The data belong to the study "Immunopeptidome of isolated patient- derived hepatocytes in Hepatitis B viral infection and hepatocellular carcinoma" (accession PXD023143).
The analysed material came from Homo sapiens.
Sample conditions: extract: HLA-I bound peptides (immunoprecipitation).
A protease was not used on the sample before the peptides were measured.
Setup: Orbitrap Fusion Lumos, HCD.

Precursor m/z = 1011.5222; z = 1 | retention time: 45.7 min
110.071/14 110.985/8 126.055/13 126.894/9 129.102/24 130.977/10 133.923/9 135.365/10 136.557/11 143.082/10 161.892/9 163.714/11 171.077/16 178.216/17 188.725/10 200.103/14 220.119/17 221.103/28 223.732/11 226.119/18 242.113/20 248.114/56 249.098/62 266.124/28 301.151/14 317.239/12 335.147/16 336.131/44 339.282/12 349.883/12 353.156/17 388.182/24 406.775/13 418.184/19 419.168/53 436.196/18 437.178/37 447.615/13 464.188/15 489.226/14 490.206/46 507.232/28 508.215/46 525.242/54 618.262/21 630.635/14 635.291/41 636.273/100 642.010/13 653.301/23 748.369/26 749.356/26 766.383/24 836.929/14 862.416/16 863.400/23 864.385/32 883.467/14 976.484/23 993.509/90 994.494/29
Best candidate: QHSTAQLNL (0.99)
Modified residues: none
Chemical formula: C42H70N14O15
Mass error: +0.4 ppm
Share of listed intensity explained: 48%
Backbone bonds with an ion: 6 of 8
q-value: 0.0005
From protein: Zinc finger and BTB domain-containing protein 1 (ZBTB1, Q9Y2K1)
Neutral mass: 1010.515 Da
Peak assignments: {"y8+": 883.467, "b2+": 266.124, "b3+": 353.156, "b5+": 525.242, "b6+": 653.301, "b7+": 766.383, "b4-H2O+": 436.196, "b4-NH3+": 437.178, "b5-H2O+": 507.232, "b5-NH3+": 508.215, "b6-H2O+": 635.291, "b6-NH3+": 636.273, "b7-H2O+": 748.369, "b7-NH3+": 749.356, "b8-H2O+": 862.416, "b8-NH3+": 863.400, "parent-H2O+": 993.509, "parent-NH3+": 994.494, "AQ internal": 200.103, "TAQ internal": 301.151, "STAQ internal": 388.182, "H immonium": 110.071}